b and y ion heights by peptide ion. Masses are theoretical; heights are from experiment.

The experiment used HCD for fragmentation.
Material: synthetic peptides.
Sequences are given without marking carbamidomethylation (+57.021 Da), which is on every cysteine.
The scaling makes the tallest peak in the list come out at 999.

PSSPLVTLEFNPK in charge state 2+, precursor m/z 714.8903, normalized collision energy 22
185.092|230 <b2+>,
244.166|180 <y2+>,
272.124|460 <b3+>,
358.208|100 <y3+>,
369.177|10 <b4+>,
482.261|170 <b5+>,
505.277|160 <y4+>,
579.332|500 <y10++>,
581.329|350 <b6+>,
622.848|609 <y11++>,
634.320|180 <y5+>,
666.364|20 <y12++>,
682.377|90 <b7+>,
747.404|220 <y6+>,
795.461|60 <b8+>,
848.451|709 <y7+>,
924.504|50 <b9+>,
947.520|340 <y8+>,
1060.604|80 <y9+>,
1071.572|40 <b10+>,
1157.656|999 <y10+>,
1185.615|100 <b11+>,
1244.688|330 <y11+>,
1331.721|170 <y12+>

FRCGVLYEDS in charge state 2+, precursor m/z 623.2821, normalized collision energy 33
106.050|320 <y1+>,
221.077|460 <y2+>,
304.177|90 <b2+>,
310.652|20 <b5++>,
350.119|70 <y3+>,
367.194|50 <b6++>,
448.726|40 <b7++>,
464.207|20 <b3+>,
513.183|40 <y4+>,
521.229|90 <b4+>,
620.297|500 <b5+>,
733.381|999 <b6+>,
896.445|480 <b7+>,
1025.487|360 <b8+>,
1140.514|70 <b9+>

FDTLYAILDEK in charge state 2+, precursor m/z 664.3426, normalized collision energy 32
147.113|80 <y1+>,
263.103|639 <b2+>,
276.155|260 <y2+>,
364.150|549 <b3+>,
391.182|300 <y3+>,
426.229|10 <y7++>,
477.234|50 <b4+>,
504.266|400 <y4+>,
617.350|290 <y5+>,
640.298|10 <b5+>,
688.388|599 <y6+>,
711.335|20 <b6+>,
851.451|999 <y7+>,
964.535|220 <y8+>,
1065.583|280 <y9+>,
1180.610|100 <y10+>